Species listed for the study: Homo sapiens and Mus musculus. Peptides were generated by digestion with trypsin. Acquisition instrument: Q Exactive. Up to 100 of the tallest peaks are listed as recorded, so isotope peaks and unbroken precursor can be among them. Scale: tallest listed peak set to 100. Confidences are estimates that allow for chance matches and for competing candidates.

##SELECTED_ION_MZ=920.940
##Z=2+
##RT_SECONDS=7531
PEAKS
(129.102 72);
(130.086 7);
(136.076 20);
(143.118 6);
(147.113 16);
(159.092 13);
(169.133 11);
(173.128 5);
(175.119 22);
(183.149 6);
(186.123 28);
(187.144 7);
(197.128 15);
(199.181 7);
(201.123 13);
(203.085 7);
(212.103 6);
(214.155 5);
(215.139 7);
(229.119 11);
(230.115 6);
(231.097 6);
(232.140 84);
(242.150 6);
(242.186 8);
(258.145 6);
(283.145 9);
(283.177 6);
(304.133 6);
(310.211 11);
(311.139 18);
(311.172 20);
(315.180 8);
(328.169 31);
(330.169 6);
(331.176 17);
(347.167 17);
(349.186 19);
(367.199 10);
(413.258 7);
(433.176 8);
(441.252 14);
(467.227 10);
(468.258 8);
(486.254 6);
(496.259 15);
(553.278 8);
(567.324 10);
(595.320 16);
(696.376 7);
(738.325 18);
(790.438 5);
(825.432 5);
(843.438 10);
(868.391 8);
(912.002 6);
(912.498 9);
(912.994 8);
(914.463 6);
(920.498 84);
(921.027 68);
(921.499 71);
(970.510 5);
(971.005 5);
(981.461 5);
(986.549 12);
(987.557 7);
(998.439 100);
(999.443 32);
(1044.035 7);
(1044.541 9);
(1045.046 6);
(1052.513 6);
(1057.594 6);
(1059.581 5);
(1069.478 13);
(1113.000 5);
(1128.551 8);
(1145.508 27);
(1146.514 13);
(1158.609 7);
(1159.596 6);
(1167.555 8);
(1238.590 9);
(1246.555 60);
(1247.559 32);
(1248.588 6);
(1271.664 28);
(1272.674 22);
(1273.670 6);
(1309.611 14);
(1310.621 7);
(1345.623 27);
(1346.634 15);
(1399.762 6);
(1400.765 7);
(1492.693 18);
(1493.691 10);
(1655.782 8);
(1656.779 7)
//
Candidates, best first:
- GKYFVTFPYPYMN[Deamidated]GR, 0.99
Modified residues: deamidation on N13; Elemental formula: C89H121N19O22S; Backbone bonds with an ion: 10 of 14; Measured neutral mass: 1839.865 Da; Residues the ladder does not order: G1-K2, P8-Y9, P10-M12
Assignments: Imm-Y = 136.076, int VT-CO = 173.128, y1 = 175.119, b2 = 186.123, int VT = 201.123, y2 = 232.140, int YF-CO = 283.145, int YF = 311.139, b3-H2O = 331.176, y3 = 347.167, b3 = 349.186, a4 = 468.258, b4 = 496.259, a5 = 567.324, b5 = 595.320, b6 = 696.376, y6 = 738.325, b7-H2O = 825.432, b7 = 843.438, y8 = 998.439, y8 isotope = 999.443, y9 = 1145.508, y9 isotope = 1146.514, y10 = 1246.555, y10 isotope = 1247.559, y11 = 1345.623, y11 isotope = 1346.634, y12 = 1492.693, y12 isotope = 1493.691